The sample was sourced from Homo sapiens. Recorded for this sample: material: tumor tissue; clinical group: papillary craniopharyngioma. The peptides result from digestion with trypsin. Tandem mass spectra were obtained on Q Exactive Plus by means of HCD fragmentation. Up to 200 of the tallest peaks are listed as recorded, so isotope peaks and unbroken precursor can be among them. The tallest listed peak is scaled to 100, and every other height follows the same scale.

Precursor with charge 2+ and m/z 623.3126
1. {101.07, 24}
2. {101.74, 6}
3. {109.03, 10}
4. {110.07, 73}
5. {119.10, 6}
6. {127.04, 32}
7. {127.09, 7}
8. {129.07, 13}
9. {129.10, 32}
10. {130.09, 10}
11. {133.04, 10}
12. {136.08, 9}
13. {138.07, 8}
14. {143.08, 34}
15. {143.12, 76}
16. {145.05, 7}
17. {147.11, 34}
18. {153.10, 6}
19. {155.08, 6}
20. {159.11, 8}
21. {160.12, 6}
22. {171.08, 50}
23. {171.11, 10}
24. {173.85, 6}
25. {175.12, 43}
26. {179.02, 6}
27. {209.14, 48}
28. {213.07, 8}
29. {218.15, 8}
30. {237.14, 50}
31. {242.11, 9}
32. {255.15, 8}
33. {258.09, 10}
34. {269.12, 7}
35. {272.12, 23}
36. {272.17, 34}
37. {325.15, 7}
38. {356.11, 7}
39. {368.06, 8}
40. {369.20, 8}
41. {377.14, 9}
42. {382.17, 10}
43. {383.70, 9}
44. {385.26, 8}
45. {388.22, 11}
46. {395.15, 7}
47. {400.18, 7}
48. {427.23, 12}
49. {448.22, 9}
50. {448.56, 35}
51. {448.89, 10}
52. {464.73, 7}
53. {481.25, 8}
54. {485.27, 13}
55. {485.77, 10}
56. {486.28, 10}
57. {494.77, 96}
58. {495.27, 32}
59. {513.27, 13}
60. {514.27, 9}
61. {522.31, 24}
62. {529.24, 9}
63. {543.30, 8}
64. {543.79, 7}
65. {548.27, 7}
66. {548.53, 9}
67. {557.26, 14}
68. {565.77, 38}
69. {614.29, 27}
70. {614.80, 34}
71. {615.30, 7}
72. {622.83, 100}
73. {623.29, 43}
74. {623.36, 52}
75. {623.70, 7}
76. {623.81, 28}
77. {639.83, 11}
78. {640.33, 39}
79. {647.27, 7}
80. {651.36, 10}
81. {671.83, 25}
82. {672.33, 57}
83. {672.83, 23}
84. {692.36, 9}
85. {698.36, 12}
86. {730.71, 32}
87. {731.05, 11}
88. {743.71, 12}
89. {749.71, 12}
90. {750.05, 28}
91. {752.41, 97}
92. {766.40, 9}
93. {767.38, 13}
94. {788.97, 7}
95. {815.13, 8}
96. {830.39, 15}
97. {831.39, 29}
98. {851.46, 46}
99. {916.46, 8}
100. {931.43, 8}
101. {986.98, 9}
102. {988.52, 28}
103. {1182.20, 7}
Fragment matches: H immonium 110.07; a1 133.04; y1 175.12; y2-NH3 255.15; b2 258.09; y2 272.17; b3-H2O 377.14; y3 385.26; b3 395.15; y8-H2O^2 485.77; y8^2 494.77; y8^2 M+1 495.27; y4 522.31; y9^2 543.30; parent-H2O^2 614.29; parent-NH3^2 614.80; parent-NH3^2 M+1 615.30; y5 651.36; y6 752.41; y7 851.46; y8 988.52
Ranking:
  C[Carbamidomethyl]PHVTEHIPR (99%)
Explained intensity: 30%
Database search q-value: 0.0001
From protein: Lanosterol synthase (LSS, P48449)
Location: 471-480
Precursor neutral mass: 1244.611 Da
Stretches of unproven order: none